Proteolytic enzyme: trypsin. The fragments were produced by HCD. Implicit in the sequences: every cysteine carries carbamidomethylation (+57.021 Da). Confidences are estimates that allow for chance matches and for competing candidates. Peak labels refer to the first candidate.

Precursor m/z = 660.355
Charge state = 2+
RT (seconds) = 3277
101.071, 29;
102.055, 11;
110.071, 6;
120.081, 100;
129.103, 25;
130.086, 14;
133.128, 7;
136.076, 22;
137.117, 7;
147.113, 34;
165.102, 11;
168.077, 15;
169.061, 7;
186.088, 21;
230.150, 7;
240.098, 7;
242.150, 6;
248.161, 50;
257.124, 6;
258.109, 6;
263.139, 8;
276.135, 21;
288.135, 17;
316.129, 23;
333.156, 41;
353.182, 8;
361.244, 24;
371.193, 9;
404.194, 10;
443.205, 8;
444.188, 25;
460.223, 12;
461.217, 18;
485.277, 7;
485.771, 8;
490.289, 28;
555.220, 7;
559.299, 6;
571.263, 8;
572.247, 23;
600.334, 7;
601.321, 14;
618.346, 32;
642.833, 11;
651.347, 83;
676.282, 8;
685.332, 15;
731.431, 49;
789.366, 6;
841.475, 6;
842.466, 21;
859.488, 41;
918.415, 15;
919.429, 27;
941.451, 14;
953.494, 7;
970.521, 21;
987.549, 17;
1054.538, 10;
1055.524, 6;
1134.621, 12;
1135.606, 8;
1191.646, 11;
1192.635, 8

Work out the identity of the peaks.
101.071: a1 | 102.055: imm. E | 120.081: imm. F | 129.103: y1-18 | 130.086: y1-17 | 147.113: y1 | 168.077: b2-18 | 169.061: b2-17 | 186.088: b2 | 230.150: y2-18 | 240.098: internal QE-18 | 242.150: internal QL | 248.161: y2 | 257.124: internal QQ | 258.109: internal QE | 276.135: internal FQ | 316.129: b3-17 | 333.156: b3 | 353.182: internal LQE-18 | 361.244: y3 | 371.193: internal LQE | 404.194: internal FQQ | 443.205: b4-18 | 444.188: b4-17 | 461.217: b4 | 485.277: y8-18^2+ | 490.289: y4 | 559.299: y9-17^2+ | 571.263: b5-18 | 572.247: b5-17 | 600.334: y5-18 | 601.321: y5-17 | 618.346: y5 | 651.347: parent-18^2+ | 685.332: b6-17 | 731.431: y6 | 841.475: y7-18 | 842.466: y7-17 | 859.488: y7 | 941.451: b8-18 | 970.521: y8-17 | 987.549: y8 | 1054.538: b9-18 | 1055.524: b9-17 | 1134.621: y9 | 1191.646: y10

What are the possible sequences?
QGFQQLQELTK
Probability correct: 0.99
Lower-ranked matches: none